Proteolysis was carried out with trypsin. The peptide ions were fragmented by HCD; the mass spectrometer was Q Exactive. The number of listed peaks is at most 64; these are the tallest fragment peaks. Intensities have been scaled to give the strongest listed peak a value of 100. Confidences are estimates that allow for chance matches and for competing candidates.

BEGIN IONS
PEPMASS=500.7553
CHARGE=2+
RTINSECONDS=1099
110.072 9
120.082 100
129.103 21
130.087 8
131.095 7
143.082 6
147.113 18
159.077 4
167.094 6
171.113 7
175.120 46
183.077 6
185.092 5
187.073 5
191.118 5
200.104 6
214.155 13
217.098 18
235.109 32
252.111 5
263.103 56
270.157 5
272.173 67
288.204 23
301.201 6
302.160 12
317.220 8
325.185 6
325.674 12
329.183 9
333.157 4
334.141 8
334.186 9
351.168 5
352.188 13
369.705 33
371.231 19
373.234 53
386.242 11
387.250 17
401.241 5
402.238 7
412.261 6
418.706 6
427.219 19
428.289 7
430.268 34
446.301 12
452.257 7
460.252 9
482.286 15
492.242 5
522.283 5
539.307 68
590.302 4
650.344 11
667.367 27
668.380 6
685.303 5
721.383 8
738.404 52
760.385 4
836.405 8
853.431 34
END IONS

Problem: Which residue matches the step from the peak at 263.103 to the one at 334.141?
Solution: Between the peaks lies a gap of 71.038, matching alanine (A), for which the residue mass is 71.037.

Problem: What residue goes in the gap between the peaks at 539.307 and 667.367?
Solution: Gap of 128.060 observed, consistent with residue mass 128.059 for glutamine (Q).

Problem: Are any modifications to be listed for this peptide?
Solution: Yep: carbamidomethylation on H6.

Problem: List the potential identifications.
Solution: FDAQGH[Carbamidomethyl]LR, 0.90

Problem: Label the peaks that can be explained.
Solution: {"175.12": "y(1)", "288.20": "y(2)", "482.29": "y(3)", "539.31": "y(4)", "270.16": "y(4) 2+", "667.37": "y(5)", "334.19": "y(5) 2+", "738.40": "y(6)", "369.71": "y(6) 2+", "853.43": "y(7)", "427.22": "y(7) 2+", "263.10": "b(2)", "334.14": "b(3)", "522.28": "y(4)-NH3", "650.34": "y(5)-NH3", "325.67": "y(5)-NH3 2+", "721.38": "y(6)-NH3", "836.41": "y(7)-NH3", "418.71": "y(7)-NH3 2+", "235.11": "a(2)", "492.24": "prec-NH3 2+", "159.08": "int. DA-CO", "187.07": "int. DA", "200.10": "int. AQ", "252.11": "int. GH[Carbamidomethyl]", "110.07": "imm H", "120.08": "imm F"}

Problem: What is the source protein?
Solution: Phosphoenolpyruvate carboxykinase, cytosolic [GTP] (PCK1, P35558), residues 317 to 324.

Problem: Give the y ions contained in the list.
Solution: y1, y2, y3, y4, y5, y6 and y7.

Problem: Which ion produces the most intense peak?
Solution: Identity of m/z 120.082: imm F - the immonium ion of phenylalanine.